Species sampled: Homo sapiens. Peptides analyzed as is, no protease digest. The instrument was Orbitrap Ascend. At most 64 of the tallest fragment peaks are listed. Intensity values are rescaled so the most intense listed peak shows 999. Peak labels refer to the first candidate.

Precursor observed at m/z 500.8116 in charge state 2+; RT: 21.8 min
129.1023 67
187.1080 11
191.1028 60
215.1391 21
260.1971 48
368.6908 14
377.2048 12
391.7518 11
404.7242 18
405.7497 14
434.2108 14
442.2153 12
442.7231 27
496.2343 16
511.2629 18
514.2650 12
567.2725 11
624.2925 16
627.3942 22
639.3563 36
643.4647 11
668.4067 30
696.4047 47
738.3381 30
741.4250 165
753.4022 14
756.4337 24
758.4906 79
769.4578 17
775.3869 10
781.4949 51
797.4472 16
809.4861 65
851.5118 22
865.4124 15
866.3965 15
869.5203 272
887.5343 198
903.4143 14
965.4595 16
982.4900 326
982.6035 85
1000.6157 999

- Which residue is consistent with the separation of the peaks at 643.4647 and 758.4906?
  Taking the difference yields 115.0259, in agreement with aspartate (D), residue mass 115.0269.

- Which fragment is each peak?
  215.1391 (a2), 260.1971 (y2), 514.2650 (b4), 643.4647 (y5), 741.4250 (b6), 758.4906 (y6), 851.5118 (b7-H2O), 869.5203 (b7), 887.5343 (y7), 1000.6157 (precursor)

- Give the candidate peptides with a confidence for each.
    IEDRVKKI (98%)

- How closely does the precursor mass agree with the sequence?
  The calculated m/z is 500.8111, so the error is +1.0 ppm.

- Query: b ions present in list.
  b4, b6 and b7.